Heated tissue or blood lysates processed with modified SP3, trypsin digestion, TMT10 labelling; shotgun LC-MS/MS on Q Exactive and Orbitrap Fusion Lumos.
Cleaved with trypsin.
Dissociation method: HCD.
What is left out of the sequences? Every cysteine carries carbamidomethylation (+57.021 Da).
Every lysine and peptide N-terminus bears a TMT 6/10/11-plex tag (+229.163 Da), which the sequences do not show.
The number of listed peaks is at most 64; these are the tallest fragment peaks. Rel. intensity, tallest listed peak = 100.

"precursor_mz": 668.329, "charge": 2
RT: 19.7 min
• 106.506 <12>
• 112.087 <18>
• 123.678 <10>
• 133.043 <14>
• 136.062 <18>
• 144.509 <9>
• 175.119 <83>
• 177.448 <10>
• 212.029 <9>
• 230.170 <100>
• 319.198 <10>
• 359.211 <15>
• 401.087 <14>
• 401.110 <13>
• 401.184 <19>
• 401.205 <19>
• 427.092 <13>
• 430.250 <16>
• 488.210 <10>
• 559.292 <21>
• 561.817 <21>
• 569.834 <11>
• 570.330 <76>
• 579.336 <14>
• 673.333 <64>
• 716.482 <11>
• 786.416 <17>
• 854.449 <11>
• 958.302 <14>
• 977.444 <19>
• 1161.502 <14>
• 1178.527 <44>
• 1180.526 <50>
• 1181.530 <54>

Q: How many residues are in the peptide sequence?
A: Its length is 9 residues.

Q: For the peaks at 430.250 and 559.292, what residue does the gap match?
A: The gap equals 129.042 and corresponds to glutamate (E), which has a residue mass of 129.043.

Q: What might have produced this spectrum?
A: EAENLCSQR
Estimated confidence: 0.99

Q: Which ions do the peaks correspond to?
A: Imm-R-NH3 (112.087), Imm-C(cam) (133.043), y1 (175.119), whole tag (230.170), b1 (359.211), b2 (430.250), b3 (559.292), b4 (673.333), b5 (786.416), y8 (977.444)

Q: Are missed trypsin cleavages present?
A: No.

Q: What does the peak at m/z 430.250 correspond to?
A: Peak m/z 430.250 -> b2: the first 2 residues (EA), charge 1+.

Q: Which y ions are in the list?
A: y1 and y8.